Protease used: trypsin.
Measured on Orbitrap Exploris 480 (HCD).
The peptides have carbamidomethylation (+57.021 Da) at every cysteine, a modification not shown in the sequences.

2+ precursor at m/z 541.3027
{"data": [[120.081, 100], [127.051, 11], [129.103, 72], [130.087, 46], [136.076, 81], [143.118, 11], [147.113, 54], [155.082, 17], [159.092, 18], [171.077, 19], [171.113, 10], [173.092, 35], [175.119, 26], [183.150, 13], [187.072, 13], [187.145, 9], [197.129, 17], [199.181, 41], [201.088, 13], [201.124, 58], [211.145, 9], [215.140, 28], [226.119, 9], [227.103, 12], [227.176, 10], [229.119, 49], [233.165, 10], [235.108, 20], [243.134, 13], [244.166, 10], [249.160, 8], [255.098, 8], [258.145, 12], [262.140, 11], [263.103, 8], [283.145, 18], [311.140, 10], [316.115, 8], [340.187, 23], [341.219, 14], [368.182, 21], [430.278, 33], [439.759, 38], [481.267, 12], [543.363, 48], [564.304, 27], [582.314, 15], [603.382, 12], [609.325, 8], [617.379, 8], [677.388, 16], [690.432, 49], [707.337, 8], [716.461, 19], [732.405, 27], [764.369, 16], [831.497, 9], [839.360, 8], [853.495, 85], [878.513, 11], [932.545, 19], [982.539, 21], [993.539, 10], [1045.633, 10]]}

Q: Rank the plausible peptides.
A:
  VEYFIAALR | near certain

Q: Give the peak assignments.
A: 120.08 F immonium; 136.08 Y immonium; 175.12 y1; 201.12 a2; 229.12 b2; 430.28 y4; 543.36 y5; 690.43 y6; 853.50 y7; 982.54 y8

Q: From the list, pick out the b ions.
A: b2.